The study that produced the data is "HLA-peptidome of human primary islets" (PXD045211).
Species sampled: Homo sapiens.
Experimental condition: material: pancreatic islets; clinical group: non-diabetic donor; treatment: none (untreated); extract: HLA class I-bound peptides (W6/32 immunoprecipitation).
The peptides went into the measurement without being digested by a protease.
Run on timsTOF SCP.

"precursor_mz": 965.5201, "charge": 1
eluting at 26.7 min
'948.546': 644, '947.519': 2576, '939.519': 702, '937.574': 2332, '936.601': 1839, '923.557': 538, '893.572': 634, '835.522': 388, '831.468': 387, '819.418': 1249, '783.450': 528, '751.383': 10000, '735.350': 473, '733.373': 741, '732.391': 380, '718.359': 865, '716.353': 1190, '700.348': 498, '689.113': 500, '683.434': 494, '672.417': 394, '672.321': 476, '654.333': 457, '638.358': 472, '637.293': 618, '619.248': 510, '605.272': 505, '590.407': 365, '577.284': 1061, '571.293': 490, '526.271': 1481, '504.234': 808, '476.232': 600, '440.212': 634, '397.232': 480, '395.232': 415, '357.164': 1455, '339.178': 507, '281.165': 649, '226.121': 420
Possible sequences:
1) TLPQMFTK | 0.99
Monoisotopic mass: 964.5052 Da | Error: +7.9 ppm | Matched intensity: 57% | Backbone bonds with an ion: 6 of 7 | Protein's organism: Homo sapiens | Observed mass: 964.513 Da | Residues the ladder does not order: T1-L2
What each peak is:
395.232 → y3
526.271 → y4
654.333 → y5
751.383 → y6
571.293 → b5
718.359 → b6
819.418 → b7
637.293 → y5-NH3
733.373 → y6-H2O
700.348 → b6-H2O
947.519 → p-H2O
226.121 → int(PQ)
357.164 → int(PQM)
504.234 → int(PQMF)
605.272 → int(PQMFT)